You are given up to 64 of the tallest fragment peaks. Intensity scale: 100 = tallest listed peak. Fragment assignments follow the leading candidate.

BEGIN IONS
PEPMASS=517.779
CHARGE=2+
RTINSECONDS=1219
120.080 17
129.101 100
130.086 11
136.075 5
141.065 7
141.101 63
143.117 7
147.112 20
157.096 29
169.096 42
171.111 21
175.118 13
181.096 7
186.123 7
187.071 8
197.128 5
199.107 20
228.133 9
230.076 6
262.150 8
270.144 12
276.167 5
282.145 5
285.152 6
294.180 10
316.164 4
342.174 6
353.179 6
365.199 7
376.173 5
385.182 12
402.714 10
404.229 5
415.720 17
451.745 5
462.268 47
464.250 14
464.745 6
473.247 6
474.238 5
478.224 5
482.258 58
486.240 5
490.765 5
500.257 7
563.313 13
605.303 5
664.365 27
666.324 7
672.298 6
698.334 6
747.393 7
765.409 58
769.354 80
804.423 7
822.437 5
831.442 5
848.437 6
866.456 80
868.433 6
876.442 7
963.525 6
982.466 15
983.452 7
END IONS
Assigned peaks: 147.112 is y1+, 294.180 is y2+, 462.268 is y4+, 563.313 is y5+, 664.365 is y6+, 765.409 is y7+, 866.456 is y8+, 482.258 is y9++, 169.096 is b2+, 270.144 is b3+, 129.101 is y1-H2O+, 130.086 is y1-NH3+, 276.167 is y2-H2O+, 747.393 is y7-H2O+, 473.247 is y9-H2O++, 353.179 is b4-H2O+, 141.101 is a2+, 171.111 is int. PT-CO, 181.096 is int. PT-H2O, 199.107 is int. PT, 316.164 is int. PAF, 120.080 is Imm-F
Likeliest peptide: APTTTTPAFK
Confidence: 99%
Modifications: none; Source protein: Probable endochitinase (cht-1, Q11174); Position in protein: 556-565; Neutral mass: 1033.543 Da; Residues the ladder does not order: P7-A8

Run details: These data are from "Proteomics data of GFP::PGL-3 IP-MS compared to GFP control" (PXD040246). The origin of the sample is Caenorhabditis elegans. Conditions of this sample: material: embryos; treatment: heat stress (26 °C); extract: GFP-Trap immunoprecipitation. The proteins were cleaved with trypsin. Instrument = Orbitrap Exploris 480; fragmentation = HCD.